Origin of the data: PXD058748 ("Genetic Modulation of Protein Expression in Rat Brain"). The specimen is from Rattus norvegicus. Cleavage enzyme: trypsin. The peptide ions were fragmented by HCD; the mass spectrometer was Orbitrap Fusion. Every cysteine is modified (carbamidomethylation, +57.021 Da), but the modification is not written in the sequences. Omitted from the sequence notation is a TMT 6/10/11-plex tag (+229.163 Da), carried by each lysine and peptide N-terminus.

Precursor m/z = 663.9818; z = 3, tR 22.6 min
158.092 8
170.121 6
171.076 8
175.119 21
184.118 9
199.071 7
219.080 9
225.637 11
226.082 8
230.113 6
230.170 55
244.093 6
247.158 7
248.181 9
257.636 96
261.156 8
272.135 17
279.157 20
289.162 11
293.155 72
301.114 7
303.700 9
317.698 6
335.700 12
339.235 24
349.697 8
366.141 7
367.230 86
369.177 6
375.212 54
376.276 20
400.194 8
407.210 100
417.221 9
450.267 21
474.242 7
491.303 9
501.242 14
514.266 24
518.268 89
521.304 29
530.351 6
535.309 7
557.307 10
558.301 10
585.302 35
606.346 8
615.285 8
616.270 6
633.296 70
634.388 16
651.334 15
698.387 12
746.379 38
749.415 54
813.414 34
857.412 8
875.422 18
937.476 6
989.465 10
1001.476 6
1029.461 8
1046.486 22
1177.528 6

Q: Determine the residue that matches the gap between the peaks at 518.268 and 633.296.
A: They sit 115.028 apart, and that matches aspartate (D) (residue mass 115.027).

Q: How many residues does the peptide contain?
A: Number of residues: 15.

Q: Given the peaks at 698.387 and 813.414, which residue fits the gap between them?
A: The gap comes to 115.027. The residue that fits is aspartate (D), residue mass 115.027.

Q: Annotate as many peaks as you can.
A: 407.210 is b5²⁺; 257.636 is b2²⁺; 518.268 is y4; 367.230 is b1; 293.155 is b3²⁺; 633.296 is y5; 230.170 is whole tag; 749.415 is b5-CH4SO; 746.379 is y6; 585.302 is b3; 813.414 is b5; 521.304 is b3-CH4SO; 339.235 is a1; 514.266 is b2; 1046.486 is y9; 175.119 is y1; 450.267 is b2-CH4SO; 875.422 is y7; 272.135 is y2-NH3; 634.388 is b4-CH4SO; 501.242 is b7²⁺; 698.387 is b4; 289.162 is y2; 557.307 is a3; 989.465 is y8; 184.118 is b1²⁺; 417.221 is y3; 219.080 is internal-M(ox)A; 857.412 is y7-H2O; 615.285 is y5-H2O; 400.194 is y3-NH3; 1029.461 is y9-NH3; 158.092 is y1-NH3; 226.082 is internal-NE-H2O; 349.697 is b4²⁺; 301.114 is internal-GNE; 937.476 is b7-CH4SO; 230.113 is internal-TQ; 616.270 is y5-NH3; 1001.476 is b7; 1177.528 is y10; 244.093 is internal-NE

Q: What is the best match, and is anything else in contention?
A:
1. HM(ox)ALDMGNEIDTQNR - 99%